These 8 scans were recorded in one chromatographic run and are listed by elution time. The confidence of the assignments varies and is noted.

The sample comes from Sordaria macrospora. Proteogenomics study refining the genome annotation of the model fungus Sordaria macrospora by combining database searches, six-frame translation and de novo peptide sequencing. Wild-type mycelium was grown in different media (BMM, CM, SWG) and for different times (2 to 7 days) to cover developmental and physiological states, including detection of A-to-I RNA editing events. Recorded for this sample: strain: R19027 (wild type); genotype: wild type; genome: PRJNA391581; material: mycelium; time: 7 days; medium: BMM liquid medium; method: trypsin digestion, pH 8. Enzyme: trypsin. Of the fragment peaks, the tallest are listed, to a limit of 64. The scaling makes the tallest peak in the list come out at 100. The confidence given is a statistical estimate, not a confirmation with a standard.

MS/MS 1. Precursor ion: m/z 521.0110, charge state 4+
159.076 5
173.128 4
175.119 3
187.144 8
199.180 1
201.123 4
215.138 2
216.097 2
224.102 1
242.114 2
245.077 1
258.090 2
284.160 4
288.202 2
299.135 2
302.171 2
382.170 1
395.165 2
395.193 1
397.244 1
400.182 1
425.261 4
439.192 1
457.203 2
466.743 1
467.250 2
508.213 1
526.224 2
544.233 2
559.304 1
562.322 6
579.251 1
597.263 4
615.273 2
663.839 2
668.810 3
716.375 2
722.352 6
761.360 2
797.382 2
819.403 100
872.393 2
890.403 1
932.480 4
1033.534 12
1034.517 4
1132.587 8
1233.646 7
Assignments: 175.119 = y1 +R, 288.202 = y2 +I, 425.261 = y3 +H, 562.322 = y4 +H, 722.352 = y5 +C(+57.02), 819.403 = y6 +P, 932.480 = y7 +I, 466.743 = y7++, 1033.534 = y8 +T, 1233.646 = y10 +TV, 159.076 = b2 +GT, 242.114 = b3-H2O, 299.135 = b4-H2O, 400.182 = b5-H2O, 457.203 = b6-H2O, 544.233 = b7-H2O, 615.273 = b8-H2O, 173.128 = TV-CO internal, 187.144 = TI-CO internal, 201.123 = TV internal, 215.138 = TI internal, 216.097 = SQ internal, 258.090 = PC(+57.02) internal, 284.160 = TVT-H2O internal, 302.171 = TVT internal
Sequence: GTTGTGSASQTVTIPC(+57.02)HHIR - 0.99
Monoisotopic mass: 2080.0120 Da
Intensity explained: 80%
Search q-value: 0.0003
Precursor neutral mass: 2080.015 Da

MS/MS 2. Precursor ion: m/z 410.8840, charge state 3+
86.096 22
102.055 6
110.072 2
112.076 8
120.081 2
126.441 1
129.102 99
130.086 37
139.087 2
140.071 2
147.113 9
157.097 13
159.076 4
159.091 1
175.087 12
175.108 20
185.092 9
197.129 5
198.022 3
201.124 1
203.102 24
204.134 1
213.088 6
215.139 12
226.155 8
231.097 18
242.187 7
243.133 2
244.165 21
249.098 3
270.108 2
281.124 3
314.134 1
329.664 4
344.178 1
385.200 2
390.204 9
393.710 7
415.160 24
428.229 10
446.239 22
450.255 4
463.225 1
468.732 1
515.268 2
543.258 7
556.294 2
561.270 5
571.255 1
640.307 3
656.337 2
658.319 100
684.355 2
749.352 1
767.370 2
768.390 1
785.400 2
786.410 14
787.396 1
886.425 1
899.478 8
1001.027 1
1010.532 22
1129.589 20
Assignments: 147.113 = y1 +K, 244.165 = y2 +P, 446.239 = y3 +W(+15.99), 561.270 = y4 +D, 658.319 = y5 +P, 329.664 = y5++, 786.410 = y6 +K, 393.710 = y6++, 450.255 = y7++ +I, 1129.589 = y9 +TE, 203.102 = b2 +TT, 785.400 = b7, 129.102 = y1-H2O, 130.086 = y1-NH3, 226.155 = y2-H2O, 428.229 = y3-H2O, 543.258 = y4-H2O, 640.307 = y5-H2O, 385.200 = y6-NH3++, 1010.532 = y8-H2O, 185.092 = b2-H2O, 314.134 = b3-H2O, 556.294 = b5-NH3, 175.108 = a2, 213.088 = PD internal, 215.139 = EI-CO internal, 231.097 = TE internal, 242.187 = IK internal, 243.133 = EI internal, 344.178 = TEI internal, 415.160 = PDW(+15.99) internal, 86.096 = Imm-L/I, 102.055 = Imm-E, 159.091 = Imm-W
Sequence: TTEIKPDW(+15.99)PK - 0.75 / another sequence or form - 0.25
Precursor neutral mass: 1229.630 Da

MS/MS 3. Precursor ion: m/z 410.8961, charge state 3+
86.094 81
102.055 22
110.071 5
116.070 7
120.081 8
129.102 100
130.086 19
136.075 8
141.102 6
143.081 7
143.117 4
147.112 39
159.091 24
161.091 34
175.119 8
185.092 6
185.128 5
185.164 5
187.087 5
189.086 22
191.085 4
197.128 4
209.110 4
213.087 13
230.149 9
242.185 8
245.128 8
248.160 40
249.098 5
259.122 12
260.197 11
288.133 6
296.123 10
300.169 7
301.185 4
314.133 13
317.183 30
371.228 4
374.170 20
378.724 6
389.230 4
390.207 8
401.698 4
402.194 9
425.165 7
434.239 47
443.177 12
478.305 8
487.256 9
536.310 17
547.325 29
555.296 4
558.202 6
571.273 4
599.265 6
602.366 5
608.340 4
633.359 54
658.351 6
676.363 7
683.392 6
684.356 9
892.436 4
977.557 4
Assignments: 147.112 = y1 +K, 248.160 = y2 +T, 434.239 = y3 +W, 547.325 = y4 +I, 676.363 = y5 +E, 892.436 = y7 +DT, 242.185 = b2 +LK, 684.356 = b6, 129.102 = y1-H2O, 130.086 = y1-NH3, 230.149 = y2-H2O, 116.070 = y2-NH3++, 209.110 = y3-NH3++, 658.351 = y5-H2O, 296.123 = PDT-H2O internal, 314.133 = PDT internal, 443.177 = PDTE internal, 86.094 = Imm-L/I, 102.055 = Imm-E, 159.091 = Imm-W
Sequence: LKPDTEIWTK - 0.99
Monoisotopic mass: 1229.6656 Da
Intensity explained: 54%
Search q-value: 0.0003
Precursor neutral mass: 1229.666 Da

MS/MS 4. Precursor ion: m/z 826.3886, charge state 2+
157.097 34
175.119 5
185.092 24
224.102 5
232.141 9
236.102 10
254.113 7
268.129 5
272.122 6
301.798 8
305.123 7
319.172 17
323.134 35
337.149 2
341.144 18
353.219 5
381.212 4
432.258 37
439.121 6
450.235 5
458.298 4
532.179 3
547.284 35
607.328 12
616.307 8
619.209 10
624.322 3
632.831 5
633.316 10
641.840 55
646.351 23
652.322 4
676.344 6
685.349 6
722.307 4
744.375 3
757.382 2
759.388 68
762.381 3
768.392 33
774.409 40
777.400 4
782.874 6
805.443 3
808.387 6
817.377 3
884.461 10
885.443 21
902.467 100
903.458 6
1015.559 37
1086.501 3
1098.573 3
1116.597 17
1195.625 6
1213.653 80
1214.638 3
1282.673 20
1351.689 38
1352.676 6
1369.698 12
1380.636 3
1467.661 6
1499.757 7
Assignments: 175.119 = y1 +R, 232.141 = y2 +G, 319.172 = y3 +S, 432.258 = y4 +L, 547.284 = y5 +D, 646.351 = y6 +V, 774.409 = y7 +Q, 902.467 = y8 +Q, 1015.559 = y9 +I, 1116.597 = y10 +T, 1213.653 = y11 +P, 607.328 = y11++, 1380.636 = y12 +S(+79.97), 782.874 = y14++ +PS, 185.092 = b2 +SP, 272.122 = b3 +S, 439.121 = b4 +S(+79.97), 757.382 = y7-NH3, 884.461 = y8-H2O, 885.443 = y8-NH3, 1282.673 = y12-H3PO4, 641.840 = y12-H3PO4++, 1369.698 = y13-H3PO4, 685.349 = y13-H3PO4++, 254.113 = b3-H2O, 341.144 = b4-H3PO4, 619.209 = b6-H2O, 652.322 = b7-H3PO4, 157.097 = a2, 777.400 = precursor-H3PO4++, 817.377 = precursor-H2O++
Sequence: SPSS(+79.97)PTIQQVDLSGR - 0.99
Monoisotopic mass: 1650.7614 Da
Intensity explained: 67%
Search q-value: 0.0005
Precursor neutral mass: 1650.763 Da

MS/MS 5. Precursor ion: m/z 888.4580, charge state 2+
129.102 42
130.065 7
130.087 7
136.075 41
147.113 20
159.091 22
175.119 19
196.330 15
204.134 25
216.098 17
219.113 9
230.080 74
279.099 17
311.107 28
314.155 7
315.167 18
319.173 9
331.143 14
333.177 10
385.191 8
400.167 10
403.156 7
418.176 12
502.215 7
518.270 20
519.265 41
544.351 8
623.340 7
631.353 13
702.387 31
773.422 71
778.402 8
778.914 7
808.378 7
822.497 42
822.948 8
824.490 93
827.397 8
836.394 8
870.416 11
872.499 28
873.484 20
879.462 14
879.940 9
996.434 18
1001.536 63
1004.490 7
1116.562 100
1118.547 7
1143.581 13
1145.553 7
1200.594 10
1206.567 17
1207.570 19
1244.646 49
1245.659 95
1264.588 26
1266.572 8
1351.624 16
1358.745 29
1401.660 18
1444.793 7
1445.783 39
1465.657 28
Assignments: 175.119 = y1 +R, 319.173 = y3 +SG, 518.270 = y5 +AQ, 631.353 = y6 +L, 702.387 = y7 +A, 773.422 = y8 +A, 872.499 = y9 +V, 1001.536 = y10 +E, 1116.562 = y11 +D, 1244.646 = y12 +K, 331.143 = b3 +MAQ, 418.176 = b4 +S, 778.402 = y15-NH3++, 400.167 = b4-H2O, 1245.659 = y12 isotope
Sequence: MAQSLKDEVAALAQSGR as its M+1 isotope - 0.99
Monoisotopic mass: 1773.9043 Da
Intensity explained: 37%
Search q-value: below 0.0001
Precursor neutral mass: 1774.901 Da (M+1 peak)

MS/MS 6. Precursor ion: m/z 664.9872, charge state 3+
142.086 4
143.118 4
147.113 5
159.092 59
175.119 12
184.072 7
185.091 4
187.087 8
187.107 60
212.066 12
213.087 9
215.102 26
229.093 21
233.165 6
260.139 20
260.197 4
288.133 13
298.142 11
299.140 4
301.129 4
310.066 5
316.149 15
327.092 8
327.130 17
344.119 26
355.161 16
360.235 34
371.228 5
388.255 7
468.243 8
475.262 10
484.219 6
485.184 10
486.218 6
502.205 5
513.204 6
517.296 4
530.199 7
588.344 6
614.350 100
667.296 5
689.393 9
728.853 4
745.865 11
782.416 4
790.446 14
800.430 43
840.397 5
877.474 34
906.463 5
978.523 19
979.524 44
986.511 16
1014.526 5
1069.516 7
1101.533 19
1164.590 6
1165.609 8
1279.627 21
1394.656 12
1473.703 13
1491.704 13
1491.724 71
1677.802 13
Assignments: 175.119 = y1 +R, 360.235 = y3 +GK, 475.262 = y4 +D, 588.344 = y5 +I, 689.393 = y6 +T, 790.446 = y7 +T, 877.474 = y8 +S, 978.523 = y9 +T, 1164.590 = y10 +W, 745.865 = y13++ +PDN, 215.102 = b2 +DV, 316.149 = b3 +T, 1473.703 = y13-NH3, 298.142 = b3-H2O, 484.219 = b4-H2O, 187.107 = a2, 327.130 = PDN internal, 159.092 = Imm-W, 979.524 = y9 isotope
Sequence: DVTWPDNWTSTTIDGKR as its M+1 isotope - 0.90 / DVTWPDN(+0.98)WTSTTIDGKR - 0.05
A deamidated peptide is hard to tell from a heavier isotope of the unmodified one.
Monoisotopic mass: 1990.9385 Da
Intensity explained: 41%
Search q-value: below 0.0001
Precursor neutral mass: 1991.940 Da (M+1 peak)

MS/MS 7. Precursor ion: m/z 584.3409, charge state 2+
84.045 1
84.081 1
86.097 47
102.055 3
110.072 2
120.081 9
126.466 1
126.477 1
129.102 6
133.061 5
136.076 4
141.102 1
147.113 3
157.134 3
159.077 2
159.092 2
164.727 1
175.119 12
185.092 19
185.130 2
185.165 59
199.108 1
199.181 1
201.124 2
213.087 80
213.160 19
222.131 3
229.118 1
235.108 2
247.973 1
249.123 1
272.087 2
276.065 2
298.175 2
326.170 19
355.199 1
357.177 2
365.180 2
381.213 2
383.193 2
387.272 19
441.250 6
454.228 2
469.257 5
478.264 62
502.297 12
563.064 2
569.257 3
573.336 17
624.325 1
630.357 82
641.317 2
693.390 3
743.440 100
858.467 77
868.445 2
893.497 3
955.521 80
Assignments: 175.119 = y1 +R, 387.272 = y3 +LV, 502.297 = y4 +D, 573.336 = y5 +A, 630.357 = y6 +G, 743.440 = y7 +L, 858.467 = y8 +D, 955.521 = y9 +P, 478.264 = y9++, 213.160 = b2 +LV, 469.257 = y9-H2O++, 185.165 = a2, 185.092 = PD-CO internal, 201.124 = DL-CO internal, 213.087 = PD internal, 229.118 = DL internal, 326.170 = PDL internal, 357.177 = DLGA internal, 383.193 = PDLG internal, 454.228 = PDLGA internal, 569.257 = PDLGAD internal, 86.097 = Imm-L/I
Sequence: LVPDLGADLVR - 0.99
Monoisotopic mass: 1166.6659 Da
Intensity explained: 89%
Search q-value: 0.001
Precursor neutral mass: 1166.667 Da

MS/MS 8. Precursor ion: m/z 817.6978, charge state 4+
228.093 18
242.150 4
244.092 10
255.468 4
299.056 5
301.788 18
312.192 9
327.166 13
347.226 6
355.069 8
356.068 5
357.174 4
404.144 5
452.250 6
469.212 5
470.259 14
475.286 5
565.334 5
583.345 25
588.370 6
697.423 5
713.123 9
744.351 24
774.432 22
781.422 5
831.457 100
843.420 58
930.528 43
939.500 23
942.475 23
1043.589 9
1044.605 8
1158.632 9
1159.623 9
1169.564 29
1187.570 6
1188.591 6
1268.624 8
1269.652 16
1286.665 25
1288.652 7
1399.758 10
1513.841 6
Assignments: 347.226 = y3 +SLK, 475.286 = y4 +Q, 588.370 = y5 +L, 774.432 = y7 +GE, 831.457 = y8 +G, 930.528 = y9 +V, 1043.589 = y10 +I, 1158.632 = y11 +D, 1399.758 = y13 +LQ, 744.351 = b7, 843.420 = b8 +V, 942.475 = b9 +V, 1187.570 = b12 +SGT, 1286.665 = b13 +V, 1169.564 = b12-H2O, 1268.624 = b13-H2O, 1269.652 = b13-NH3, 242.150 = LQ internal, 244.092 = QD internal, 312.192 = PLT internal, 357.174 = LQD internal, 470.259 = LLQD internal, 583.345 = PLTSAL internal
Sequence: KDNTN(+0.98)GLVVSGTVPLTSALLQDIVGGELQSLK - 0.75 / KDN(+0.98)TNGLVVSGTVPLTSALLQDIVGGELQSLK - 0.15
Same sequence; the site is what is uncertain.
Precursor neutral mass: 3266.762 Da